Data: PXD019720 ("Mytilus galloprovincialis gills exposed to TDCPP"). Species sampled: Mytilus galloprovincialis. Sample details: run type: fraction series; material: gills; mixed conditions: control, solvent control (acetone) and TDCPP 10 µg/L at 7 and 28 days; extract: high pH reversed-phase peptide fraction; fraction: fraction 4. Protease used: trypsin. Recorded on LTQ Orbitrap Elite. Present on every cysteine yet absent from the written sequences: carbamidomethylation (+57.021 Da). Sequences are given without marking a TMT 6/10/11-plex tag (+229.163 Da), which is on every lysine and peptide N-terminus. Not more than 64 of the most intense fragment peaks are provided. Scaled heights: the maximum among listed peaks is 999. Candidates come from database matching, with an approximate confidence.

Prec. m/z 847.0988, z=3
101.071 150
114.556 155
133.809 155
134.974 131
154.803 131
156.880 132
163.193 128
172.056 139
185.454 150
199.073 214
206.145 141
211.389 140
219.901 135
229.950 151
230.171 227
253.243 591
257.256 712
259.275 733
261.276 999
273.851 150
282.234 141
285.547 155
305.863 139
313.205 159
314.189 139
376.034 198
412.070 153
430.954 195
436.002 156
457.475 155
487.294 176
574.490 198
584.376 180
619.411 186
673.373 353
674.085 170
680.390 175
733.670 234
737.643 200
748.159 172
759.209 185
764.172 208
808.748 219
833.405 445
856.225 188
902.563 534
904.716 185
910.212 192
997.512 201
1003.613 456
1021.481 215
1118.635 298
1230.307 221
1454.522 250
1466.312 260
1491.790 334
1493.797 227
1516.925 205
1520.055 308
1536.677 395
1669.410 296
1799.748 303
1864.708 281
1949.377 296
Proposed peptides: {"LSNECSQSSQADTPSVSKR": "fairly confident, 90%"}
Modifications: only the fixed ones
Monoisotopic mass: 2538.2750 Da
Observed mass: 2538.275 Da
Residues the ladder does not order: L1-E4, S6-Q7, S8-A11, P14-V16, S17-R19
Interpreted peaks:
mz,ion
101.071,imm(Q)
230.171,intact tag
619.411,y3
673.373,b4
833.405,b5
902.563,y6
1003.613,y7
1118.635,y8
1491.790,y12
1536.677,b12